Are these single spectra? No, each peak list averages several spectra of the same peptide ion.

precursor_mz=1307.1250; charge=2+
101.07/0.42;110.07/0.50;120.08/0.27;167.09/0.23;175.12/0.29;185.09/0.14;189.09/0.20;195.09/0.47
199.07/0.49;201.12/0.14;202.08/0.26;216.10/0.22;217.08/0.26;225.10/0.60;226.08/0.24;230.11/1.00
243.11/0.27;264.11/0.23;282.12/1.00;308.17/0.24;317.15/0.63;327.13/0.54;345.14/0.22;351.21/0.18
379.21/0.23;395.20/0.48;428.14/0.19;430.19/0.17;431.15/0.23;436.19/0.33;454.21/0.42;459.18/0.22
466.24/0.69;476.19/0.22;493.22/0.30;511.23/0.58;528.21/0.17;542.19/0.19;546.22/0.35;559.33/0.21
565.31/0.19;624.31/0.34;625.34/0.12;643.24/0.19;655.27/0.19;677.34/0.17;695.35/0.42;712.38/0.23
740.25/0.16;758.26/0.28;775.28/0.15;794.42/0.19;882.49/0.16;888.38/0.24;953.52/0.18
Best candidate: DTQNSDNIESLDVAGLFVAIGHSPN
Probability correct: 99%
Chemical formula: C111H173N31O42 | Calculated mass: 2612.2354 Da | Cleavages seen: 13 of 24
Ions assigned: 282.12 int GHS, 230.11 y2, 317.15 y3, 225.10 int HS, 511.23 y5, 327.13 b3-H2O, 110.07 imm H, 199.07 b2-H2O, 395.20 int IGHS, 195.09 int GH, 101.07 imm Q, 695.35 y7, 454.21 y4, 546.22 b5, 624.31 y6, 436.19 y4-H2O, 493.22 y5-H2O, 758.26 b7-NH3, 243.11 int QN, 120.08 imm F, 202.08 int NS, 217.08 b2, 888.38 b8, 308.17 int IGH, 379.21 int AIGH, 167.09 int GH-CO, 264.11 int GHS-H2O, 431.15 int NSDN, 459.18 b4, 345.14 b3, 189.09 a2, 643.24 b6-H2O, 794.42 y8, 528.21 b5-H2O, 677.34 y7-H2O, 430.19 int SDNI, 775.28 b7, 201.12 int SL, 185.09 int SP

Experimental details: Sample: Escherichia coli. The peptide ions were fragmented by HCD.